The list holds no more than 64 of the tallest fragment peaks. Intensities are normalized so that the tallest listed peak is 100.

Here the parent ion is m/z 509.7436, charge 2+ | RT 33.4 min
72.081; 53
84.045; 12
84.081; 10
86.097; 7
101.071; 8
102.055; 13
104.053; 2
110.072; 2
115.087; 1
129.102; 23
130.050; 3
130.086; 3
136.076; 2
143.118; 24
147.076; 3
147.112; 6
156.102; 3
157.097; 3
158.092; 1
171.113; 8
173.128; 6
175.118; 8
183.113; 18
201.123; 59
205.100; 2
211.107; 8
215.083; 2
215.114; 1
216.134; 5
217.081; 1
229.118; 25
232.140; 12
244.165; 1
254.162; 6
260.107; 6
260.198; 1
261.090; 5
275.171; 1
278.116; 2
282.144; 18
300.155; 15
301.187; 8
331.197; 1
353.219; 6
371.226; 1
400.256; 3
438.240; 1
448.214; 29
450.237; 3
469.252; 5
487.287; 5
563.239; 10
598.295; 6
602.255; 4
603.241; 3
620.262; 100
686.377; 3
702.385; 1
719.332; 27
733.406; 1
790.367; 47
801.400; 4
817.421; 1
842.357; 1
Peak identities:
ion	m/z
y(1)+ +R	175.118
y(2)+ +G	232.140
y(4)+ +SE	448.214
y(5)+ +D	563.239
y(6)+ +G	620.262
y(7)+ +V	719.332
y(8)+ +A	790.367
b(2)+ +EV	229.118
b(3)+ +A	300.155
y(1)-NH3+	158.092
y(2)-NH3+	215.114
y(6)-H2O+	602.255
y(6)-NH3+	603.241
b(2)-H2O+	211.107
b(3)-H2O+	282.144
a(1)+	102.055
a(2)+	201.123
internal VG-CO	129.102
internal VA-CO	143.118
internal VG	157.097
internal VA	171.113
internal SE	217.081
V immonium	72.081
E-H2O immonium	84.045
Proposed peptides:
1. EVAVGDSEGR | 99%
Elemental formula: C40H67N13O18 | Calculated mass: 1017.4727 Da | Matched intensity: 76% | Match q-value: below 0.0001 | Species: Mus musculus | Neutral mass: 1017.473 Da

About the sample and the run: The sample derives from Mus musculus. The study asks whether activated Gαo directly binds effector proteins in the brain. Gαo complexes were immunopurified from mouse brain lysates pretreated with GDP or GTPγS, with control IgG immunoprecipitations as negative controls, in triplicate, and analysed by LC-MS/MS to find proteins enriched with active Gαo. Conditions of this sample: material: whole brain lysate immunoprecipitate; treatment: control IgG IP; extract: gel plug in-gel tryptic digest. Protease used: trypsin. What were the spectra measured on? Q Exactive Plus.